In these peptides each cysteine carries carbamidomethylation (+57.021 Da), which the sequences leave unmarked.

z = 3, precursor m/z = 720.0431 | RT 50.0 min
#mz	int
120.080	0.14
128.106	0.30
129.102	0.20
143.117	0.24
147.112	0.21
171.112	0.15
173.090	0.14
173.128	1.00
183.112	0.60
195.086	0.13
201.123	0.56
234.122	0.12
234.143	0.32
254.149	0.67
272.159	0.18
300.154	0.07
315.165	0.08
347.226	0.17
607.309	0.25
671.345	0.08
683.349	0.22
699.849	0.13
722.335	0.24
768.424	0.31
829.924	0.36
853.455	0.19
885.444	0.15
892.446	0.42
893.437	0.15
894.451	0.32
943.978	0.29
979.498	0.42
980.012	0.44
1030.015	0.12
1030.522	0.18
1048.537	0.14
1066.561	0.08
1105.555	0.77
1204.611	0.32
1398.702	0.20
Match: VTAVEFLGHVGGVGIDMEISK (99%)
Chemical formula: C96H156N24O30S
Precursor error: -3.0 ppm
Share of listed intensity explained: 83%
Cleavages seen: 16 of 20
Protein match: Dihydrolipoyl dehydrogenase, mitochondrial (DLD, P09622)
Species: Homo sapiens
Precursor neutral mass: 2157.107 Da
Order taken from the database: F6-L7, G12-V13, G14-I15, M17-E18
Ions assigned:
120.080 → Imm-F
129.102 → y1-H2O
143.117 → AV-CO internal
147.112 → y1
171.112 → AV internal
173.090 → TA internal
173.128 → a2
183.112 → b2-H2O
195.086 → GH internal
201.123 → b2
234.143 → y2
254.149 → b3-H2O
272.159 → b3
300.154 → AVE internal
347.226 → y3
607.309 → y5
671.345 → y13²⁺
699.849 → y14²⁺
722.335 → y6
829.924 → y16²⁺
885.444 → y17-H2O²⁺
892.446 → y8
894.451 → y17²⁺
943.978 → y18²⁺
979.498 → y19²⁺
1030.015 → y20²⁺
1030.522 → y10-H2O
1048.537 → y10
1105.555 → y11
1204.611 → y12
1398.702 → y14

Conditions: Sample species: Homo sapiens. Fragmentation = HCD.